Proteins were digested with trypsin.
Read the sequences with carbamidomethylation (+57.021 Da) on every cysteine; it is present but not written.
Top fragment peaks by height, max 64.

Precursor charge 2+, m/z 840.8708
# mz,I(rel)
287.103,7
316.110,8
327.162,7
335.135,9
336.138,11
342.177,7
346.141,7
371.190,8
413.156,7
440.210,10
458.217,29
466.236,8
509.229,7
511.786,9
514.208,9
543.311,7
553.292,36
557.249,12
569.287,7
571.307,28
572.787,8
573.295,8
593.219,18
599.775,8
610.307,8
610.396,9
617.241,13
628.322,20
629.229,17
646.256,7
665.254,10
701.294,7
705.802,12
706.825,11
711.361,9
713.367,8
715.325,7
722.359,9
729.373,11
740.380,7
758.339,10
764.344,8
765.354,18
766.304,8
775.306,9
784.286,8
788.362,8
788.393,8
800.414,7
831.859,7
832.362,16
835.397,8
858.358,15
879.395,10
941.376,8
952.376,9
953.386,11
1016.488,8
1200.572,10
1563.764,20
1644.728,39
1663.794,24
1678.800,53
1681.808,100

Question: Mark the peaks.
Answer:
m/z 336.138: y3
m/z 371.190: b4
m/z 440.210: b5-H2O
m/z 458.217: b5
m/z 543.311: a6
m/z 553.292: b6-H2O
m/z 571.307: b6
m/z 610.307: b7-H2O
m/z 628.322: b7
m/z 665.254: y6
m/z 711.361: b8-H2O
m/z 729.373: b8
m/z 766.304: y7
m/z 800.414: b9
m/z 831.859: parent-H2O^2+
m/z 832.362: parent-NH3^2+
m/z 952.376: y9
m/z 1016.488: b11

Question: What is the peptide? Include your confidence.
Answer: AAIDSLGTADTAEETTD (0.99)